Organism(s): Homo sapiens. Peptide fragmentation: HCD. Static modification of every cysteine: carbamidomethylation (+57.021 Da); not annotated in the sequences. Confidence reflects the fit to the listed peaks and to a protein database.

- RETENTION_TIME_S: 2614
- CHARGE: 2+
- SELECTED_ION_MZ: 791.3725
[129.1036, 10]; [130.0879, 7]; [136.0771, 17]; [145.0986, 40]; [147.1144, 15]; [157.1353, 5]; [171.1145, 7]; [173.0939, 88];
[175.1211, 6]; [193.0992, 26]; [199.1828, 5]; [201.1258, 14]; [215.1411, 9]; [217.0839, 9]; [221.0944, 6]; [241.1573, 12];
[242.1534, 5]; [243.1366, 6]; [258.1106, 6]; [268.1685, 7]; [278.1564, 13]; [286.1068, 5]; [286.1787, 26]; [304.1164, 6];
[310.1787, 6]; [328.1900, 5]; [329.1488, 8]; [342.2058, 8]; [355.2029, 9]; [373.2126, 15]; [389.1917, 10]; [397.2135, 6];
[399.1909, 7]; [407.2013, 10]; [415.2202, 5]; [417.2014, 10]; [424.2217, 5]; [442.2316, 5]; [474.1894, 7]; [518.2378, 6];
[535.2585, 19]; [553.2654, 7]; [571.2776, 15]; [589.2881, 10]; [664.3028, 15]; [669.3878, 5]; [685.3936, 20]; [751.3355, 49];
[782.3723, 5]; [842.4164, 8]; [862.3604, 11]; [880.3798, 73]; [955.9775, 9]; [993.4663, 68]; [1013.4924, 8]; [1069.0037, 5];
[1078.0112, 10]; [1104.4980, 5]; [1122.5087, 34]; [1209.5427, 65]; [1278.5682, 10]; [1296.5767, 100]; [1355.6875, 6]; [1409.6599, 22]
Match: TALSSEIESEQEMK [99%]
Modifications: none | Intensity explained: 78% | Bond coverage: 12 of 13 | Species: Homo sapiens | Precursor neutral mass: 1580.730 Da | Residues the ladder does not order: T1-A2
Assignments: 129.10 y1-H2O, 130.09 y1-NH3, 145.10 a2, 147.11 y1, 173.09 b2, 201.13 internal LS, 215.14 internal EI-CO, 217.08 internal SE, 243.14 internal EI, 258.11 internal EQ, 268.17 b3-H2O, 278.16 y2, 286.11 internal SSE-H2O, 286.18 b3, 304.12 internal SSE, 355.20 b4-H2O, 373.21 b4, 389.19 y3-H2O, 407.20 y3, 417.20 internal LSSE, 442.23 b5-H2O, 474.19 internal ESEQ, 518.24 y4-NH3, 535.26 y4, 571.28 b6-H2O, 589.29 b6, 664.30 y5, 751.34 y6, 782.37 parent-H2O++, 880.38 y7, 993.47 y8, 1104.50 y9-H2O, 1122.51 y9, 1209.54 y10, 1278.57 y11-H2O, 1296.58 y11, 1409.66 y12